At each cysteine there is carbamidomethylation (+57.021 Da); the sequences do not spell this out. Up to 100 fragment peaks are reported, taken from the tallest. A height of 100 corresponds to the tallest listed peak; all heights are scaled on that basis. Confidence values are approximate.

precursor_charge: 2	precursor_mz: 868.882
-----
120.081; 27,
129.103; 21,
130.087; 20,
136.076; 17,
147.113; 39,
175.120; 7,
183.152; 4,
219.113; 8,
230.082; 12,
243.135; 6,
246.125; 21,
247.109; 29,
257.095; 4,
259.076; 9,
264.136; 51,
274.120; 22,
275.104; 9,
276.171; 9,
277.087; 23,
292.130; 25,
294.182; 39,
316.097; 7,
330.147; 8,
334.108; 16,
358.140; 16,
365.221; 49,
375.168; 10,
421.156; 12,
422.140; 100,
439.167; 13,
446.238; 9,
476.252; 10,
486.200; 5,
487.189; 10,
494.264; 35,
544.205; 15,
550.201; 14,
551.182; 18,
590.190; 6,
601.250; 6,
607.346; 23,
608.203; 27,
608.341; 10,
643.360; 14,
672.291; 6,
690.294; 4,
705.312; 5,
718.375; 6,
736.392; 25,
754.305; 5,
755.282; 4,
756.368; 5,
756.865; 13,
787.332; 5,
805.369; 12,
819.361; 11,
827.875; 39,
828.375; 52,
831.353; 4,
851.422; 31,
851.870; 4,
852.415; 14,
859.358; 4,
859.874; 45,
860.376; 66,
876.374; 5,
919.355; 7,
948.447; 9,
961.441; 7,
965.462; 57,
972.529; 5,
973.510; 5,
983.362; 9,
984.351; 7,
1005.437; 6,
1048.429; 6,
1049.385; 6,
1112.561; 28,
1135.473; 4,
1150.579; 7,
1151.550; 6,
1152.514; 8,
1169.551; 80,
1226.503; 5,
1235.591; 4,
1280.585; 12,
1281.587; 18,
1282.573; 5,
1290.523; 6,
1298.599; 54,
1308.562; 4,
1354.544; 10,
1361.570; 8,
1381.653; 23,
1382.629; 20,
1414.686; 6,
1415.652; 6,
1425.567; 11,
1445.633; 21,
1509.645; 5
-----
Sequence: QYM[+15.9949]EGFNDELEAFK [99%]
Intensity explained: 67%
Bonds covered: 11 of 13
Taxon: Homo sapiens
Precursor neutral mass: 1735.749 Da
Order not shown by the fragments: Q1-Y2, G5-F6
Fragment assignments: 147.113 -> y1+, 294.182 -> y2+, 365.221 -> y3+, 494.264 -> y4+, 607.346 -> y5+, 736.392 -> y6+, 851.422 -> y7+, 965.462 -> y8+, 1169.551 -> y10+, 1298.599 -> y11+, 1445.633 -> y12+, 292.130 -> b2+, 439.167 -> b3+, 129.103 -> y1-H2O+, 130.087 -> y1-NH3+, 276.171 -> y2-H2O+, 476.252 -> y4-H2O+, 718.375 -> y6-H2O+, 1151.550 -> y10-H2O+, 1280.585 -> y11-H2O+, 274.120 -> b2-H2O+, 275.104 -> b2-NH3+, 375.168 -> b3-CH4SO+, 421.156 -> b3-H2O+, 422.140 -> b3-NH3+, 550.201 -> b4-H2O+, 551.182 -> b4-NH3+, 608.203 -> b5-NH3+, 983.362 -> b8-H2O+, 984.351 -> b8-NH3+, 1354.544 -> b11-H2O+, 1425.567 -> b12-H2O+, 264.136 -> a2+, 859.874 -> parent-H2O++, 860.376 -> parent-NH3++, 219.113 -> int(AF), 243.135 -> int(EL), 259.076 -> int(M[+15.9949]E-H2O), 277.087 -> int(M[+15.9949]E), 316.097 -> int(M[+15.9949]EG-H2O), 334.108 -> int(M[+15.9949]EG), 120.081 -> imm. F, 136.076 -> imm. Y, 1281.587 -> y11-H2O+ isotope

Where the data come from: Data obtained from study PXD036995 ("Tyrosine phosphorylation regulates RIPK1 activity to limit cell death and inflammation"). Sample source (organism): Homo sapiens. Experimental condition: strain: HEK293T; material: cells; genotype: overexpression of Flag-tagged human RIPK1; treatment: anti-Flag pull-down of Flag-RIPK1; extract: anti-Flag immunoprecipitate, in-gel tryptic digest. The peptides result from digestion with trypsin. Peptides were fragmented with HCD and the spectra were recorded on Orbitrap Fusion.